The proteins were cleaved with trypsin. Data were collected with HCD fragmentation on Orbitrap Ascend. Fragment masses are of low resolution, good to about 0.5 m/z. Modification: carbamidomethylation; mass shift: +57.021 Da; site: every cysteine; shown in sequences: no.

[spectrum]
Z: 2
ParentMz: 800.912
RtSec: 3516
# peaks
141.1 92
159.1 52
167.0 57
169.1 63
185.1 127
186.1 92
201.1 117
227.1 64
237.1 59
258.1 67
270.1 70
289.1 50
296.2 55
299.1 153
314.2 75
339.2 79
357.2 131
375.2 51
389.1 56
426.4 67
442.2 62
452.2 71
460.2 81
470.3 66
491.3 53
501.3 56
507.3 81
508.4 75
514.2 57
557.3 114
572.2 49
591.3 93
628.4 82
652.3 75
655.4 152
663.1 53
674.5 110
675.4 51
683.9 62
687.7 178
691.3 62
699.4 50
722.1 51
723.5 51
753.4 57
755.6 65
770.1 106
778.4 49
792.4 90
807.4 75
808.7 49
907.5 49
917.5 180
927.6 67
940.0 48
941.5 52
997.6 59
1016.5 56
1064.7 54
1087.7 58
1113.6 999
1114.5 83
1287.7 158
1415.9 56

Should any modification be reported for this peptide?
Yes, modified as follows: a heavy SILAC label on R15.

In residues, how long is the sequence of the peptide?
It has 15 residues.

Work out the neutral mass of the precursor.
From (m/z − 1.00728) × 2 we get 1599.809 Da.

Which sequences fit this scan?
VTSSIPVFDLQDGGR(+10) (99%)

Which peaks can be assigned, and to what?
185.1 y1+, 299.1 y3+, 655.4 y6+, 770.1 y7+, 917.5 y8+, 1016.5 y9+, 1113.6 y10+, 201.1 b2+, 375.2 b4+, 753.4 y7-NH3+, 270.1 b3-H2O+, 357.2 b4-H2O+, 470.3 b5-H2O+, 460.2 a5+, 557.3 a6+ or y10++, 1114.5 y10+ isotope